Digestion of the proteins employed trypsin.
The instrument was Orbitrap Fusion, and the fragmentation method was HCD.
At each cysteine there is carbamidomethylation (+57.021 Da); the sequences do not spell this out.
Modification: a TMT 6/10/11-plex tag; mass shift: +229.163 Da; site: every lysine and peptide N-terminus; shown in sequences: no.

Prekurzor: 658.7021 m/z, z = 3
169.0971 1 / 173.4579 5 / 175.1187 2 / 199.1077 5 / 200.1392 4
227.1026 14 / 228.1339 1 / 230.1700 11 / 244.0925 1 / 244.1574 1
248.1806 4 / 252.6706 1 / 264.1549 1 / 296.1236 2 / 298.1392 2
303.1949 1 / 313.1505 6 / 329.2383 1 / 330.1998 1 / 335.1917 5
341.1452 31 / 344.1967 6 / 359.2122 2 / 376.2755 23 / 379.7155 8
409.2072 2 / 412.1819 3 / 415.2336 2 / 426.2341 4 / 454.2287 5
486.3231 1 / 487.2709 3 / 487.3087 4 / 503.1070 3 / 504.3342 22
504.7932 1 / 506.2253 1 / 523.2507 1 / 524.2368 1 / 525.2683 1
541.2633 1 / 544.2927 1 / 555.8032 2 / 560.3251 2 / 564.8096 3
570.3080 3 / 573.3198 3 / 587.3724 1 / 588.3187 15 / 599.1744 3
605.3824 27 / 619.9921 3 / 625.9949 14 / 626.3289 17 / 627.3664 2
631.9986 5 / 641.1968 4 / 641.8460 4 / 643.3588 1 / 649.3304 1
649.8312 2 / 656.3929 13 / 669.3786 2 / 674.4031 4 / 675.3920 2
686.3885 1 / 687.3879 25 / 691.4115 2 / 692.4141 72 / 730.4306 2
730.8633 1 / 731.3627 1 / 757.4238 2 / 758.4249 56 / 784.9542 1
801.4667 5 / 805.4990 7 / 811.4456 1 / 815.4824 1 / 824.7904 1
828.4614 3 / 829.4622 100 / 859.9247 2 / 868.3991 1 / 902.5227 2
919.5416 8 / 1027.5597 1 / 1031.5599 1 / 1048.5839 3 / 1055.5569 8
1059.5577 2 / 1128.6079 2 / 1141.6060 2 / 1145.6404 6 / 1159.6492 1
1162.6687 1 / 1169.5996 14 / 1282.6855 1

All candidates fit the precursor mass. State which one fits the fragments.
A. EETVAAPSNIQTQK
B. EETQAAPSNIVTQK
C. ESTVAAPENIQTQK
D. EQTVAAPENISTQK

D, EQTVAAPENISTQK. How many b and y ions does each candidate match? 6 for A, 6 for B, 6 for C and 20 for D.

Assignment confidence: confident
Peak annotations: 169.10 [internal AP] | 199.11 [internal PE-CO] | 200.14 [internal NI-CO] | 227.10 [internal PE] | 228.13 [internal NI] | 230.17 [tag ion] | 244.09 [internal EN] | 244.16 [y2-NH3^2] | 252.67 [y2^2] | 298.14 [internal APE] | 303.19 [y3^2] | 341.15 [internal PEN] | 359.21 [b1] | 376.28 [y1] | 412.18 [internal APEN] | 454.23 [internal PENI] | 486.32 [y2-H2O] | 487.27 [b2] | 487.31 [y2-NH3] | 504.33 [y2] | 541.26 [internal PENIS] | 560.33 [a3] | 564.81 [y8-NH3^2] | 570.31 [b3-H2O] | 573.32 [y8^2] | 587.37 [y3-H2O] | 588.32 [b3] | 605.38 [y3] | 669.38 [b4-H2O] | 674.40 [y4-H2O] | 675.39 [y4-NH3] | 687.39 [b4] | 692.41 [y4] | 730.43 [a5] | 758.42 [b5] | 801.47 [a6] | 805.50 [y5] | 811.45 [b6-H2O] | 829.46 [b6] | 902.52 [y6-NH3] | 919.54 [y6] | 1027.56 [a8] | 1031.56 [y7-NH3] | 1048.58 [y7] | 1055.56 [b8] | 1128.61 [y8-NH3] | 1141.61 [a9] | 1145.64 [y8] | 1169.60 [b9] | 1282.69 [b10]